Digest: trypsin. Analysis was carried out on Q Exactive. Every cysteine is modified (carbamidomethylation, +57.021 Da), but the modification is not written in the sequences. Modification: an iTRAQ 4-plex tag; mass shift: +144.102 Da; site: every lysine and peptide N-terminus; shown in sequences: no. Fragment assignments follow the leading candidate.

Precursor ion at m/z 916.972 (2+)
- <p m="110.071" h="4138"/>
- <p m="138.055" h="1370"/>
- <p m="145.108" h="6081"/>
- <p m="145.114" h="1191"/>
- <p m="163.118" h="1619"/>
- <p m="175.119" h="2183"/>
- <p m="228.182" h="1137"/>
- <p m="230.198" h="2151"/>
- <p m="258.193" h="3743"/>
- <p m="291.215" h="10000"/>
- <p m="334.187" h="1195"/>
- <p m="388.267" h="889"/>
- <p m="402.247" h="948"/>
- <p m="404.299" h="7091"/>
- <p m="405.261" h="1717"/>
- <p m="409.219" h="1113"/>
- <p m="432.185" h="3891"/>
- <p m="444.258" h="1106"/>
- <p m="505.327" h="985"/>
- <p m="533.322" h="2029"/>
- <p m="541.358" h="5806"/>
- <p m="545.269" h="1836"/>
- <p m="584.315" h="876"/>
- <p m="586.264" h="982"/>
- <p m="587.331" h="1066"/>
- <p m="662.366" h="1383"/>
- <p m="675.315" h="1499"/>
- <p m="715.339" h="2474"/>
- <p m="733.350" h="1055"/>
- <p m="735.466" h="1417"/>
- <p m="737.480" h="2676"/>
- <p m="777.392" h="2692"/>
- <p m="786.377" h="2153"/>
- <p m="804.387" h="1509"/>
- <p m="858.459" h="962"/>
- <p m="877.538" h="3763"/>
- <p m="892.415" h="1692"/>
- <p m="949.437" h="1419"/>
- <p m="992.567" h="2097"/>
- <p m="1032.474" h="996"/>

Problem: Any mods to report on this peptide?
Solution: Yes, the following: deamidation on N6 and oxidation on M8.

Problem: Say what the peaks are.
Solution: 291.215 y1 +K, 404.299 y2 +L, 541.358 y3 +H, 737.480 y5 +PV, 258.193 b1 +L, 405.261 b2 +F, 533.322 b3 +Q, 662.366 b4 +E, 777.392 b5 +D, 892.415 b6 +N[Deamidated], 949.437 b7 +G, 715.339 b11++, 877.538 y7-CH4SO, 992.567 y8-CH4SO, 1032.474 b8-CH4SO, 230.198 a1, 505.327 a3, 334.187 PVH internal, 110.071 H immonium, 145.108 whole tag

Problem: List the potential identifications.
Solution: LFQEDN[Deamidated]GM[Oxidation]PVHLK, very high

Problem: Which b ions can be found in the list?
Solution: b1, b2, b3, b4, b5, b6, b7 and b11.

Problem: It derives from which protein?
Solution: Cytochrome c oxidase subunit 7A2, mitochondrial (Cox7a2, P48771), residues 34 to 46.

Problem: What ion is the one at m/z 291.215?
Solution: The annotation at m/z 291.215 is y1, which stands for the last residue (K), charge 1+.

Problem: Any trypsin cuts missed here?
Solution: Zero.